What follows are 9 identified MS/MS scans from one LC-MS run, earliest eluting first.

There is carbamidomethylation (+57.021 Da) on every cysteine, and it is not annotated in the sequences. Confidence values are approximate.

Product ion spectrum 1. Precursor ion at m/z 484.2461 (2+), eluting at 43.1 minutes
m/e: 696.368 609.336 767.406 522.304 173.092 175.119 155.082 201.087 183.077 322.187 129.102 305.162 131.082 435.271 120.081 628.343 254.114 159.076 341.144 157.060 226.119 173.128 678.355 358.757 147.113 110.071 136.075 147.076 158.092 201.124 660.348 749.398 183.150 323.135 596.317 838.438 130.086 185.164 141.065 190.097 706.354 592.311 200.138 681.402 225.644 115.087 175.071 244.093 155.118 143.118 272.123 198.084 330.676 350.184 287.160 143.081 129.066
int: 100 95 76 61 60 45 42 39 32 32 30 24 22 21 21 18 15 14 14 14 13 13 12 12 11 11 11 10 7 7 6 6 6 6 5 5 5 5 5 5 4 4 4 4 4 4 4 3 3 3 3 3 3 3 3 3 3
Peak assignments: 175.119 y(1) | 322.187 y(2) | 435.271 y(3) | 522.304 y(4) | 609.336 y(5) | 696.368 y(6) | 767.406 y(7) | 838.438 y(8) | 201.087 b(2) | 272.123 b(3) | 158.092 y(1)-17 | 305.162 y(2)-17 | 592.311 y(5)-17 | 678.355 y(6)-18 | 749.398 y(7)-18 | 183.077 b(2)-18 | 254.114 b(3)-18 | 341.144 b(4)-18 | 173.092 a(2) | 115.087 internal-AA-28 | 131.082 internal-AS-28 | 141.065 internal-AS-18 | 143.081 internal-AA | 147.076 internal-SS-28 | 157.060 internal-SS-18 | 159.076 internal-AS | 173.128 internal-SI-28 | 175.071 internal-SS | 201.124 internal-SI | 120.081 immonium F
Rank 1: EAASSSIFR
Assignment confidence: very strong
Modifications: none; Order not shown by the fragments: none

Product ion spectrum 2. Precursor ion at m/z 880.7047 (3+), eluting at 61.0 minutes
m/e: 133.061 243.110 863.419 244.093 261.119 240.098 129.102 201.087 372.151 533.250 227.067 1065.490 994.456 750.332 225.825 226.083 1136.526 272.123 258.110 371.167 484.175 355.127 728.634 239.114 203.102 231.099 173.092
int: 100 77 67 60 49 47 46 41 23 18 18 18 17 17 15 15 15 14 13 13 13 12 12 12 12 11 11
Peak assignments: 133.061 y(1) | 261.119 y(2) | 231.099 b(2) | 750.332 b(6) | 863.419 b(7) | 994.456 b(8) | 1065.490 b(9) | 533.250 b(9)^2+ | 1136.526 b(10) | 243.110 y(2)-18 | 244.093 y(2)-17 | 371.167 y(3)-18 | 372.151 y(3)-17 | 203.102 a(2) | 173.092 internal-AE-28 | 201.087 internal-AE | 240.098 internal-EQ-18 | 258.110 internal-EQ | 272.123 internal-AAE
Rank 1: TEKFDELMAAEAEQNGDNEEQQN
Assignment confidence: strong
Modifications: none; Order not shown by the fragments: T1-E2, K3-E6, E11-Q21

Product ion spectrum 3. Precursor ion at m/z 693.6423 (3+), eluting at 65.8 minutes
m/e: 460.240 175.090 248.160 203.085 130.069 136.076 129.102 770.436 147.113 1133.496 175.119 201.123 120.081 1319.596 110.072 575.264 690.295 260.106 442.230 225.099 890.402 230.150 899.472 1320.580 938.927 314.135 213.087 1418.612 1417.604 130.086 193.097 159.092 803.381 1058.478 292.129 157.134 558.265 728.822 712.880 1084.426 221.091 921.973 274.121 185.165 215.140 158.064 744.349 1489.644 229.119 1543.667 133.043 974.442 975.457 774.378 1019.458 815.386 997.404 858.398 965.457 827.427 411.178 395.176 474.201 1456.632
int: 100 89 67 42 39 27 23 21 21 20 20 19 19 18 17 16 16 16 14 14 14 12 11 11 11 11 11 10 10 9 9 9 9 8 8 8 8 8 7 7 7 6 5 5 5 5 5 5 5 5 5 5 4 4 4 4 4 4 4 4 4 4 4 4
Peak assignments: 147.113 y(1) | 248.160 y(2) | 460.240 y(4) | 575.264 y(5) | 690.295 y(6) | 803.381 y(7) | 890.402 y(8) | 1019.458 y(9) | 1133.496 y(10) | 1456.632 y(12) | 728.822 y(12)^2+ | 1543.667 y(13) | 938.927 y(16)^2+ | 974.442 y(17)^2+ | 203.085 b(2) | 260.106 b(3) | 129.102 y(1)-18 | 130.086 y(1)-17 | 230.150 y(2)-18 | 442.230 y(4)-18 | 175.090 a(2) | 193.097 internal-GY-28 | 201.123 internal-LS | 213.087 internal-DP | 221.091 internal-GY | 225.099 internal-SH | 229.119 internal-LD | 292.129 internal-AGY | 314.135 internal-PDT | 411.178 internal-SHW | 110.072 immonium H | 136.076 immonium Y | 159.092 immonium W
Rank 1: MAGYLSHWNESLDDPDTK
Assignment confidence: very strong
Modifications: none; Order not shown by the fragments: Y4-L5, H7-W8, P15-D16

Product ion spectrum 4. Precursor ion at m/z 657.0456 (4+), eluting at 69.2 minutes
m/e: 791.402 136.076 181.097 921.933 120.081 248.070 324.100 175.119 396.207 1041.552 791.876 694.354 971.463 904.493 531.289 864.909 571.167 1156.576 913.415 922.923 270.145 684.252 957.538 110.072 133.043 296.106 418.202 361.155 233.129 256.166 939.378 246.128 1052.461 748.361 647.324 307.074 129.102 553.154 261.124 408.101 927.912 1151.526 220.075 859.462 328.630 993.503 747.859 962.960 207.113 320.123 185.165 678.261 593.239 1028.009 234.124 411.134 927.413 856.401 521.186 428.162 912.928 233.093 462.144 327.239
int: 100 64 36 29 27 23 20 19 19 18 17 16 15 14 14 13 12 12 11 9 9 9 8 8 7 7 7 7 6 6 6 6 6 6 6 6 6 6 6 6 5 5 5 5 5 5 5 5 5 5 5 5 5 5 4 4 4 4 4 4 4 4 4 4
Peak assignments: 175.119 y(1) | 418.202 y(3) | 531.289 y(4) | 694.354 y(5) | 791.402 y(6) | 396.207 y(6)^2+ | 904.493 y(7) | 1041.552 y(8) | 1156.576 y(9) | 647.324 y(10)^2+ | 747.859 y(12)^2+ | 864.909 y(14)^2+ | 921.933 y(15)^2+ | 971.463 y(16)^2+ | 1028.009 y(17)^2+ | 1151.526 y(19)^2+ | 324.100 b(2) | 411.134 b(3) | 571.167 b(4) | 684.252 b(5) | 856.401 y(14)-17^2+ | 912.928 y(15)-18^2+ | 913.415 y(15)-17^2+ | 962.960 y(16)-17^2+ | 553.154 b(4)-18 | 296.106 a(2) | 220.075 internal-CS-28 | 233.129 internal-PY-28 | 248.070 internal-CS | 261.124 internal-PY | 361.155 internal-SCI | 408.101 internal-CSC | 521.186 internal-CSCI | 110.072 immonium H | 120.081 immonium F | 133.043 immonium C(cam) | 136.076 immonium Y | 748.361 y(12)^2+ isotope
Rank 1: YCSCIVNFSNSHDHLPYLQDR
Assignment confidence: very strong
Modifications: only the fixed ones; Order not shown by the fragments: Y1-C2, F8-S9, N10-S11, Q19-D20

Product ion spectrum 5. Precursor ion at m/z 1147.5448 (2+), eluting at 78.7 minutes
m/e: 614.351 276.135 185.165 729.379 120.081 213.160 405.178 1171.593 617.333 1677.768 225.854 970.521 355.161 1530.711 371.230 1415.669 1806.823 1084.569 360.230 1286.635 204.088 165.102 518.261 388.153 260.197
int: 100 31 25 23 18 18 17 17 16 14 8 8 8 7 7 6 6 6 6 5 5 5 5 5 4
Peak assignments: 260.197 y(2) | 614.351 y(5) | 729.379 y(6) | 970.521 y(9) | 1084.569 y(10) | 1171.593 y(11) | 1286.635 y(12) | 1415.669 y(13) | 1530.711 y(14) | 1677.768 y(15) | 1806.823 y(16) | 213.160 b(2) | 360.230 b(3) | 617.333 b(5) | 371.230 y(3)-18 | 185.165 a(2) | 276.135 internal-FQ | 355.161 internal-PQE | 405.178 internal-FQE | 518.261 internal-IFQE | 120.081 immonium F
Rank 1: VIFQEFDEDSNGAIDPQELK
Assignment confidence: very strong
Modifications: none; Order not shown by the fragments: V1-I2, G12-I14, P16-E18, L19-K20

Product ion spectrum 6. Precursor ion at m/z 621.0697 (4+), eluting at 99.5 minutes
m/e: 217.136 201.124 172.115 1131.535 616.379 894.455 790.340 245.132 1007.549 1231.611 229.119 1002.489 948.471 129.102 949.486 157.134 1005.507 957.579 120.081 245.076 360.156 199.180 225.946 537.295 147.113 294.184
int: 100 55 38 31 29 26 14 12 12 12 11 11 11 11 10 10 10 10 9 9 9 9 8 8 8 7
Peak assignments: 147.113 y(1) | 294.184 y(2) | 537.295 y(4) | 894.455 y(7) | 1007.549 y(8) | 948.471 y(15)^2+ | 245.132 b(2) | 360.156 b(3) | 129.102 y(1)-18 | 217.136 a(2) | 201.124 internal-ID-28 | 229.119 internal-ID | 245.076 internal-ED | 120.081 immonium F
Rank 1: MIDLIYRPEDEVLDELDKFK
Assignment confidence: strong
Modifications: none; Order not shown by the fragments: M1-I2, Y6-V12, D14-L16, D17-K18

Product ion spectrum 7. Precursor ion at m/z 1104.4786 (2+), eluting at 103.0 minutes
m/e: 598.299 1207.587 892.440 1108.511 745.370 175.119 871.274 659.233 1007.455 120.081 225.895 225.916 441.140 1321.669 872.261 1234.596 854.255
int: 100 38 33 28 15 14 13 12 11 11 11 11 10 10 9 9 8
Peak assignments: 175.119 y(1) | 598.299 y(4) | 745.370 y(5) | 892.440 y(6) | 1007.455 y(7) | 1108.511 y(8) | 1207.587 y(9) | 659.233 b(6) | 871.274 b(8)-17 | 120.081 immonium F
Rank 1: [Acetyl]-ADSDNNNDIVTDFFPYYR
Assignment confidence: strong
Modifications: acetylation on the N-terminus; Order not shown by the fragments: A1-N6, N7-I9, P15-Y17

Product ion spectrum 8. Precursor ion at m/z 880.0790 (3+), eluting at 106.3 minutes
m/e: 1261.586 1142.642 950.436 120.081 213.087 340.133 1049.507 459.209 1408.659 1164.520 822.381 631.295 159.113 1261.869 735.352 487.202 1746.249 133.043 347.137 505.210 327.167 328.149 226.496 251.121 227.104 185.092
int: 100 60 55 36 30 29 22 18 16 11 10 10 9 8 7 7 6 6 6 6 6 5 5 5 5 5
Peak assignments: 735.352 y(5) | 822.381 y(6) | 950.436 y(8) | 1049.507 y(9) | 1164.520 y(10) | 1261.586 y(11) | 631.295 y(11)^2+ | 1408.659 y(12) | 347.137 b(3) | 159.113 a(2) | 185.092 internal-PD-28 | 213.087 internal-PD | 227.104 internal-PE | 328.149 internal-PET | 120.081 immonium F | 133.043 immonium C(cam)
Rank 1: SVCAMPETALGLFPDVGASYFYSR
Assignment confidence: strong
Modifications: only the fixed ones; Order not shown by the fragments: S1-C3, A4-L12, G17-A18, Y20-R24

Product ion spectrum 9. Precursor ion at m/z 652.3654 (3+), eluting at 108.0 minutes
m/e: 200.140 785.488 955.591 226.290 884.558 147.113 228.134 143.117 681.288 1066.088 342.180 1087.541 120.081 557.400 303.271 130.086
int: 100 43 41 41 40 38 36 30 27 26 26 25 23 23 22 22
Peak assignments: 147.113 y(1) | 557.400 y(5) | 785.488 y(7) | 884.558 y(8) | 955.591 y(9) | 228.134 b(2) | 130.086 y(1)-17 | 200.140 a(2)
Rank 1: NLADESSLAVAVNNLIALK
Assignment confidence: strong
Modifications: none; Order not shown by the fragments: N1-L2, A3-V10, L15-L18

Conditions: In terms of species, the sample is from Solanum lycopersicum. Stamens ground, lysed in SDT buffer, FASP tryptic digestion, nano-UPLC coupled to Q Exactive Plus orbitrap mass spectrometer. Conditions of this sample: strain: Micro-Tom; material: stamens from 10 mm floral buds. Proteolysis was carried out with trypsin.